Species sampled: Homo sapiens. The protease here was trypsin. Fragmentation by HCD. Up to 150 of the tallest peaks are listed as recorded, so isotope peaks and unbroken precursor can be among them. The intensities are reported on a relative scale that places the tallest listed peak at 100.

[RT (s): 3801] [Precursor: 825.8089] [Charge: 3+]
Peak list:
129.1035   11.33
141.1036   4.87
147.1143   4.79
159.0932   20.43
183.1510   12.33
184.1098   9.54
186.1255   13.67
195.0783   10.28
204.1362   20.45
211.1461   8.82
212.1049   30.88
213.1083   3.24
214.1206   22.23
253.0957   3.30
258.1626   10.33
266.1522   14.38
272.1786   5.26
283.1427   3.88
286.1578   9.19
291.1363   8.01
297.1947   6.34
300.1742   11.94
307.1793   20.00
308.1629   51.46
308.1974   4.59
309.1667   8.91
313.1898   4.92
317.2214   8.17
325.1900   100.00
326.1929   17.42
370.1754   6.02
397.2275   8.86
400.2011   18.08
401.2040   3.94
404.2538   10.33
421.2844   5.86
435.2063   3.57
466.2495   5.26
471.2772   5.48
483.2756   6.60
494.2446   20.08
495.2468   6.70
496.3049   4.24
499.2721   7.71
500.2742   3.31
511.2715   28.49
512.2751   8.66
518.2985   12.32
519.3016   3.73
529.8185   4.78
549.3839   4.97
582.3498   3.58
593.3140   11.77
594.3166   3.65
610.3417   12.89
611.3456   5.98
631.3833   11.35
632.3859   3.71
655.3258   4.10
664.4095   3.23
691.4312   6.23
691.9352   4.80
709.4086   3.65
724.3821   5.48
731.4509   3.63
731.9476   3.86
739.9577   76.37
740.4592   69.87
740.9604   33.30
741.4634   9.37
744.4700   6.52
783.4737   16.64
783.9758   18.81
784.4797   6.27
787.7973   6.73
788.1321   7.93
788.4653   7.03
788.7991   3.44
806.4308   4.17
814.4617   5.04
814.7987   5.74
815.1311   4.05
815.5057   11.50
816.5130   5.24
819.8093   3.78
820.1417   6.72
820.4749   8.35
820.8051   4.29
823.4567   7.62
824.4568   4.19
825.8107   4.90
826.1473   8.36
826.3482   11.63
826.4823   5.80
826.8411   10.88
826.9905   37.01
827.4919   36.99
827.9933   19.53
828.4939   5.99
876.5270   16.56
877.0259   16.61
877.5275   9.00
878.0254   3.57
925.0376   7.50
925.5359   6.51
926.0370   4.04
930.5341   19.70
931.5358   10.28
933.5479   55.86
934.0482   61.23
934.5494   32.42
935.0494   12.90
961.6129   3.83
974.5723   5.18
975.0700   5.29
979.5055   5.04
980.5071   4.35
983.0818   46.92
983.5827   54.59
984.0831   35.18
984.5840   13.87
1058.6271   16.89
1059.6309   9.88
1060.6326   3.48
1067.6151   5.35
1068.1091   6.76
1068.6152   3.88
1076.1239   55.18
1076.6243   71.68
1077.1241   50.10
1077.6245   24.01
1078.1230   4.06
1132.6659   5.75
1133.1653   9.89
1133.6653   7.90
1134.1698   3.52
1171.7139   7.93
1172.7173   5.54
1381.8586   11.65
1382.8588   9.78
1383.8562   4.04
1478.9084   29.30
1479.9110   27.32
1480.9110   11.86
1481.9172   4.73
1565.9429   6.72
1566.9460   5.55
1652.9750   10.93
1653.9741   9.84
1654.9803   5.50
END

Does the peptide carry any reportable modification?
None to report.

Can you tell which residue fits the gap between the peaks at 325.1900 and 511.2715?
The match is tryptophan (W): gap 186.0815, residue mass 186.0793.

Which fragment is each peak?
325.1900: b3 | 739.9577: y14++ | 1076.6243: y20++ iso1 | 740.4592: y14++ iso1 | 934.0482: y18++ iso1 | 933.5479: y18++ | 1076.1239: y20++ | 983.5827: y19++ iso1 | 308.1629: b3-NH3 | 1077.1241: y20++ iso2 | 983.0818: y19++ | 984.0831: y19++ iso2 | 740.9604: y14++ iso2 | 934.5494: y18++ iso2 | 212.1049: b2 | 1478.9084: y14 | 511.2715: b4 | 1479.9110: y14 iso1 | 1077.6245: y20++ iso3 | 214.1206: internal-VN | 204.1362: y2 | 159.0932: Imm-W | 494.2446: b4-NH3 | 307.1793: b3-H2O | 930.5341: y9 | 783.9758: y15++ iso1 | 400.2011: internal-WVN | 326.1929: b3 iso1 | 1058.6271: y10 | 783.4737: y15++ | 877.0259: y17++ iso1 | 876.5270: y17++ | 984.5840: y19++ iso3 | 186.1255: y2-H2O | 935.0494: y18++ iso3 | 610.3417: b5 | 183.1510: internal-PI-CO | 518.2985: y5 | 300.1742: internal-IW | 1480.9110: y14 iso2 | 593.3140: b5-NH3 | 1381.8586: y13 | 815.5057: y8 | 631.3833: y6 | 129.1035: y1-H2O | 1652.9750: y16 | 258.1626: internal-WV-CO | 404.2538: y4 | 195.0783: b2-NH3 | 931.5358: y9 iso1 | 1133.1653: y21++ iso1 | 1059.6309: y10 iso1 | 1653.9741: y16 iso1 | 1382.8588: y13 iso1 | 184.1098: a2 | 741.4634: y14++ iso3 | 286.1578: internal-WV | 877.5275: y17++ iso2 | 309.1667: b3-NH3 iso1 | 397.2275: internal-PIW | 211.1461: internal-PI | 512.2751: b4 iso1 | 826.1473: parent+++ iso1 | 820.4749: parent-NH3+++ iso1 | 317.2214: y3 | 788.1321: y22+++ iso1 | 1171.7139: y11 | 1133.6653: y21++ iso2 | 499.2721: internal-WVNV | 823.4567: b7 | 925.0376: y18-NH3++ | 788.4653: y22+++ iso2 | 1068.1091: y20-NH3++ iso1 | 787.7973: y22+++ | 820.1417: parent-NH3+++ | 1565.9429: y15 | 495.2468: b4-NH3 iso1 | 483.2756: a4 | 744.4700: y7 | 925.5359: y18-NH3++ iso1 | 297.1947: a3 | 784.4797: y15++ iso2 | 691.4312: y13++ | 611.3456: b5 iso1 | 421.2844: internal-PPLL | 826.4823: parent+++ iso2 | 1132.6659: y21++ | 1566.9460: y15 iso1 | 1172.7173: y11 iso1 | 1654.9803: y16 iso2 | 724.3821: b6 | 1067.6151: y20-NH3++ | 975.0700: y19-NH3++ iso1 | 272.1786: internal-IW-CO | 816.5130: y8 iso1 | 974.5723: y19-NH3++ | 979.5055: b9-H2O | 549.3839: internal-PPLLK | 313.1898: internal-VNV | 825.8107: parent+++ | 691.9352: y13++ iso1 | 147.1143: y1 | 529.8185: y10++ | 1481.9172: y14 iso3 | 308.1974: internal-PPL | 980.5071: b9-H2O iso1 | 820.8051: parent-NH3+++ iso2 | 824.4568: b7 iso1 | 806.4308: b7-NH3 | 926.0370: y18-NH3++ iso2 | 1383.8562: y13 iso2 | 401.2040: internal-WVN iso1 | 1068.6152: y20-NH3++ iso2 | 731.9476: y14-NH3++ iso1 | 819.8093: parent-H2O+++ | 519.3016: y5 iso1 | 632.3859: y6 iso1 | 594.3166: b5-NH3 iso1 | 709.4086: internal-PIWVNV | 731.4509: y14-NH3++ | 582.3498: a5 | 878.0254: y17++ iso3 | 1134.1698: y21++ iso3 | 1060.6326: y10 iso2 | 788.7991: y22+++ iso3 | 500.2742: internal-WVNV iso1 | 213.1083: b2 iso1 | 664.4095: internal-PPLLKD

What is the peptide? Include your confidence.
1. NPIWVNVSSPPLLKDALLNSLGK (near certain)